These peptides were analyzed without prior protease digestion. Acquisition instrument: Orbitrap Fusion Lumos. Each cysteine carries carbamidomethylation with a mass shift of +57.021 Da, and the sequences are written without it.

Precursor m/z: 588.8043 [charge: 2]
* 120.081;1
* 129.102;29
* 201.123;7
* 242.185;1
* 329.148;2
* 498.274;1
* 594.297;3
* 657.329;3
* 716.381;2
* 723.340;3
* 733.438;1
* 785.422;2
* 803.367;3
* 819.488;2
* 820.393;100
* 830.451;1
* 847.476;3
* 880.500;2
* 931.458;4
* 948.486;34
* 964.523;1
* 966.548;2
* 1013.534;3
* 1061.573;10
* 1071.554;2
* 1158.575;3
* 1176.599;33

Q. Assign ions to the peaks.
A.
594.297: y4
723.340: y5
820.393: y6
948.486: y7
1061.573: y8
803.367: y6-17
931.458: y7-17
201.123: a2
1176.599: p
242.185: internal IK

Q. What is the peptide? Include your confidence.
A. {"DIKPEQQRY": 0.99}

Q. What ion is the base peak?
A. The peak at m/z 820.393 is y6: the last 6 residues (PEQQRY), charge 1+.

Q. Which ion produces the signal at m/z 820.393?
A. The ion y6 gives the peak at m/z 820.393; it corresponds to the last 6 residues (PEQQRY), charge 1+.

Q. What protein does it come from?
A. Ribonuclease P protein subunit p29 (POP4, O95707, Homo sapiens), residues 88 to 96.

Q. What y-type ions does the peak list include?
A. y4, y5, y6, y7 and y8.